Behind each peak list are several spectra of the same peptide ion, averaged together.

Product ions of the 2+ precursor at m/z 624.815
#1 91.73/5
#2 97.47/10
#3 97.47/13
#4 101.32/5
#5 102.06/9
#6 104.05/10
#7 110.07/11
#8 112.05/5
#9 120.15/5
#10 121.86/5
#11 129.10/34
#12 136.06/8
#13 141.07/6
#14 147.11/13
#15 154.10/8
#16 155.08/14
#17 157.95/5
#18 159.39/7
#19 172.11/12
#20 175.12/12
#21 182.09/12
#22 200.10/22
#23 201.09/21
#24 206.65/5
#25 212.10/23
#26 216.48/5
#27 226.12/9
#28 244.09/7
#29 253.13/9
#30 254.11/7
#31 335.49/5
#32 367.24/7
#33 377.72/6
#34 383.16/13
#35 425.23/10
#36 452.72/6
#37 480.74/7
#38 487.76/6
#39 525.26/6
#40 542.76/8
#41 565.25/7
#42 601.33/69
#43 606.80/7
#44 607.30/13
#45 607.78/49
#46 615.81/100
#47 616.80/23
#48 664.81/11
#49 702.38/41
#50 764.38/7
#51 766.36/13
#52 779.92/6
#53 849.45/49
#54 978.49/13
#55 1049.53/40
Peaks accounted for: y1 147.11 | y5 601.33 | y6 702.38 | y7 849.45 | y7++ 425.23 | y8 978.49 | y9 1049.53 | b2 200.10 | y1-H2O 129.10 | y8-H2O++ 480.74 | b2-H2O 182.09 | b3-H2O 253.13 | b3-NH3 254.11 | b4-NH3 383.16 | b10-H2O++ 542.76 | a2 172.11 | precursor-H2O++ 615.81 | int(AE) 201.09 | int(PN) 212.10 | imm(E) 102.06
Interpretation: QAAEFTPNKDK
Estimated confidence: very high
Next best: none
Mods: none; Backbone bonds with an ion: 6 of 10; Source protein: Hydroxylamine reductase (hcp, P75825); Location: 131-141; Order not fixed by the main ion series: Q1-A2, P7-D10

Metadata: Derived from Escherichia coli. Fragmentation was done with HCD.